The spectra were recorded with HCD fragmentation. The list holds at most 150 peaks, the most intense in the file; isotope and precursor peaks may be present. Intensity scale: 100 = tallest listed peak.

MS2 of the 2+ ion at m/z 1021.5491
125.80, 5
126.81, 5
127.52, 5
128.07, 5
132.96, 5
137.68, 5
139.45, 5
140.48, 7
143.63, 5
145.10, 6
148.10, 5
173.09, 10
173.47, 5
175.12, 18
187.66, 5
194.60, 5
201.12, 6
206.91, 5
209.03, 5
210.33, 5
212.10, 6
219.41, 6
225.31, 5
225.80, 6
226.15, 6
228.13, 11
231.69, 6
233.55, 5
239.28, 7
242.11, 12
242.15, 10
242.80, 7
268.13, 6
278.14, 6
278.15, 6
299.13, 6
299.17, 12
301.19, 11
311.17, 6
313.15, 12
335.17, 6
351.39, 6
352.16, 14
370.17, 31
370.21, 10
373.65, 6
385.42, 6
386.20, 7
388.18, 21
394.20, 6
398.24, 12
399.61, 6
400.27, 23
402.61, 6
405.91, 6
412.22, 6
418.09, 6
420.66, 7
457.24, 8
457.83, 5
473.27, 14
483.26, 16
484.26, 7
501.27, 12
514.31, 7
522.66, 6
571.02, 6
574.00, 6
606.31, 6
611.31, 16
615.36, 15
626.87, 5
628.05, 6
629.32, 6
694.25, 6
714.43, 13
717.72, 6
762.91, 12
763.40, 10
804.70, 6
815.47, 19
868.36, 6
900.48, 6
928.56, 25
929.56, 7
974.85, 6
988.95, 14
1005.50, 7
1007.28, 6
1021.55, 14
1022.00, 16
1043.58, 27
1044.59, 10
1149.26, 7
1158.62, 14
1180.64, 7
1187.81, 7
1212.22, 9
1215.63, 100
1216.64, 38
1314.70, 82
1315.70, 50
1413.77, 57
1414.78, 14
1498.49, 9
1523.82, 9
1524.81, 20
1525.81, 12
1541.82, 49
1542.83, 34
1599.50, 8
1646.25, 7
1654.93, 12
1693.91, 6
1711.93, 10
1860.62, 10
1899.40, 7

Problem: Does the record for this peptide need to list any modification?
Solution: No.

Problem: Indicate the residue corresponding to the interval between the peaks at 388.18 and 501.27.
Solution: A residue mass of 113.08, that of leucine or isoleucine (L/I), matches the observed gap of 113.09.

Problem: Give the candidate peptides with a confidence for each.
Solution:
1. TASAGIQVVGDDLTVTNPKR (prob. 0.99)

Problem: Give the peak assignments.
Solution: {"175.12": "y1", "400.27": "y3", "514.31": "y4", "615.36": "y5", "714.43": "y6", "815.47": "y7", "928.56": "y8", "1043.58": "y9", "1158.62": "y10", "1215.63": "y11", "1314.70": "y12", "1413.77": "y13", "1541.82": "y14", "1711.93": "y16", "173.09": "b2", "388.18": "b5", "501.27": "b6", "629.32": "b7", "1523.82": "y14-H2O", "1524.81": "y14-NH3", "1693.91": "y16-H2O", "242.11": "b3-H2O", "313.15": "b4-H2O", "370.17": "b5-H2O", "483.26": "b6-H2O", "611.31": "b7-H2O", "145.10": "a2", "473.27": "a6", "1021.55": "precursor^2", "201.12": "int(TV)", "212.10": "int(NP)", "226.15": "int(PK)", "228.13": "int(QV)", "242.15": "int(IQ)", "299.17": "int(GIQ)", "370.21": "int(AGIQ)", "398.24": "int(GIQV)", "412.22": "int(VTNP)", "484.26": "b6-H2O+i", "929.56": "y8+i", "1044.59": "y9+i", "1216.64": "y11+i", "1315.70": "y12+i", "1414.78": "y13+i", "1525.81": "y14-NH3+i", "1542.83": "y14+i"}

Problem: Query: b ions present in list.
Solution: b2, b5, b6 and b7.